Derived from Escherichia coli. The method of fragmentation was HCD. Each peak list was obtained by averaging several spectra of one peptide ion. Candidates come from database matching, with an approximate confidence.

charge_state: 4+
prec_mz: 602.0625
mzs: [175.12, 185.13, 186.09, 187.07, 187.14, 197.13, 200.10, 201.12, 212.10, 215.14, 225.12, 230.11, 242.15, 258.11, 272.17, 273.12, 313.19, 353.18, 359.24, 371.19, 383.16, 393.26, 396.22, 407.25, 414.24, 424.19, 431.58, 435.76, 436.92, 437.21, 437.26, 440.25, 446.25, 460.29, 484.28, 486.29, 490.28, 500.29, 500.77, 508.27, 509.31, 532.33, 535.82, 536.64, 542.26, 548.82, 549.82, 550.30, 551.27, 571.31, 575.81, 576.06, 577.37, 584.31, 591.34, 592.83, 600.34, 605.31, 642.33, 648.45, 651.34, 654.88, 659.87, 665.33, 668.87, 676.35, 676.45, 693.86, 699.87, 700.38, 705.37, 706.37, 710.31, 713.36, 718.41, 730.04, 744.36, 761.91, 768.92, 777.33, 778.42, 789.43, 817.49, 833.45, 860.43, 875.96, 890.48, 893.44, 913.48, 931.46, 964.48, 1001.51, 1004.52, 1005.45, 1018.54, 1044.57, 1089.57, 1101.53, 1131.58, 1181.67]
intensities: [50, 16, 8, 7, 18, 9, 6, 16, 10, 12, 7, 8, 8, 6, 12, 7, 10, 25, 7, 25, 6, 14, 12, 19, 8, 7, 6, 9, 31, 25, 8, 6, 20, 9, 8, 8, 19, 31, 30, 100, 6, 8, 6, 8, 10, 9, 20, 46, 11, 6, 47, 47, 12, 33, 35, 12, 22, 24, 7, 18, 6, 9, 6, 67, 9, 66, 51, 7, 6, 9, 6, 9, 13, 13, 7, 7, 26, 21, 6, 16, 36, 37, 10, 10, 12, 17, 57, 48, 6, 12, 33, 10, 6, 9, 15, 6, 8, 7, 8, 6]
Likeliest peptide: (+57.02)-IGMPLLVHGEVTHADIDIFDR 0.65; IGMPLLVH(+57.02)GEVTHADIDIFDR 0.20; IGM(+57.02)PLLVHGEVTHADIDIFDR 0.10
The fragments leave the site open.
Species: Escherichia coli
Identified fragments under the best match: y5 665.33 | y1 175.12 | y7 893.44 | y4 550.30 | y6 778.42 | y8 964.48 | y13²⁺ 744.36 | y9²⁺ 551.27 | y14³⁺ 542.26 | y2-NH3 273.12 | y9 1101.53 | y11-H2O²⁺ 642.33 | y11²⁺ 651.34